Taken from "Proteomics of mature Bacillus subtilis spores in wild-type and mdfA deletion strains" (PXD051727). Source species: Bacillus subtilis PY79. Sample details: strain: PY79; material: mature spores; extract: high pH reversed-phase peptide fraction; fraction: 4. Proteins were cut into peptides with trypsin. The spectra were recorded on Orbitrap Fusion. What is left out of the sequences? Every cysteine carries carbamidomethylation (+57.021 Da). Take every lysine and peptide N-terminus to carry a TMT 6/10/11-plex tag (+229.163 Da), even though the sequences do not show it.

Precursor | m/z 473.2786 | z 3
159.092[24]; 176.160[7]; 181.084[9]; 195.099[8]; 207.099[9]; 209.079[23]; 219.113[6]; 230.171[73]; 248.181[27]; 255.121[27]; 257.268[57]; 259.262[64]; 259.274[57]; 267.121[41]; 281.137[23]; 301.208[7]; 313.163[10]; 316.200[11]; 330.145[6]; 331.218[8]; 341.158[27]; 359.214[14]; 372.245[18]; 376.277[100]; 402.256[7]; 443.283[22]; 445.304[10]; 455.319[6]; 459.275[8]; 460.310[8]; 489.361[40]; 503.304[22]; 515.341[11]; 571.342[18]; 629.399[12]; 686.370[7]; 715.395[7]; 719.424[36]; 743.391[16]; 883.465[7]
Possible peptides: {"AAAQN(+0.98)GWIK": "99%"}
Mods: deamidation on N5 | Monoisotopic mass: 1416.8131 Da | Precursor mass error: +0.6 ppm | Share of listed intensity explained: 37% | Bonds covered: 8 of 8 | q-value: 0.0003 | Protein match: Delta-aminolevulinic acid dehydratase (hemB, P30950) | Precursor neutral mass: 1416.814 Da | Residues the ladder does not order: none
Fragment ions: 376.277 y1, 489.361 y2, 301.208 b1, 372.245 b2, 443.283 b3, 571.342 b4, 686.370 b5, 743.391 b6, 715.395 a6, 159.092 immonium W, 230.171 cleaved tag